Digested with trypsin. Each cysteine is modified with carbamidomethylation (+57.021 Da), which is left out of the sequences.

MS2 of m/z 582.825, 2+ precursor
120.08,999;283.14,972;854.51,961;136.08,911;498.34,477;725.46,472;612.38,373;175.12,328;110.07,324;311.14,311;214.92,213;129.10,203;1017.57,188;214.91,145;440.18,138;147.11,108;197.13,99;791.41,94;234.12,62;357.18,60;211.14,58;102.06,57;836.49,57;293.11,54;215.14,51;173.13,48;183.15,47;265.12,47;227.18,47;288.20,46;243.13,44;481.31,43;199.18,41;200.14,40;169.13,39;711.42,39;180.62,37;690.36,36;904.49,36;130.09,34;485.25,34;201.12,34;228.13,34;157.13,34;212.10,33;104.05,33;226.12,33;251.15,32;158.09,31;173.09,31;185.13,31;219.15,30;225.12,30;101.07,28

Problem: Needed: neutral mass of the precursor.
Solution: 1163.635 Da, calculated as (m/z − 1.00728) × 2.

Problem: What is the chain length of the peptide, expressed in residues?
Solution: The peptide is 9 residues long.

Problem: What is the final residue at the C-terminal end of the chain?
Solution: Arginine, symbol R.

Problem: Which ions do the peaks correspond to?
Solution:
ion	m/z
y1	175.12
y2	288.20
y4	498.34
y5	612.38
y6	725.46
y7	854.51
y8	1017.57
b2	311.14
b3	440.18
y1-NH3	158.09
y4-NH3	481.31
y7-H2O	836.49
a2	283.14
PI-CO internal	183.15
IL-CO internal	199.18
LN-CO internal	200.14
PI internal	211.14
NP internal	212.10
EL-CO internal	215.14
EL-H2O internal	225.12
IL internal	227.18
LN internal	228.13
EL internal	243.13
YE-CO internal	265.12
YE internal	293.11
ELN internal	357.18
E immonium	102.06
F immonium	120.08
Y immonium	136.08

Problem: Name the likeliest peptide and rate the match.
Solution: FYELNPILR
Confidence in the match: 99%

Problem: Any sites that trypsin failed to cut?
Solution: Missed cleavages: none.

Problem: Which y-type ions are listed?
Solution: y1, y2, y4, y5, y6, y7 and y8.

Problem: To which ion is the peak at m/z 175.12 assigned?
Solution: The peak at m/z 175.12 is assigned to y1, which represents the last residue (R), charge 1+.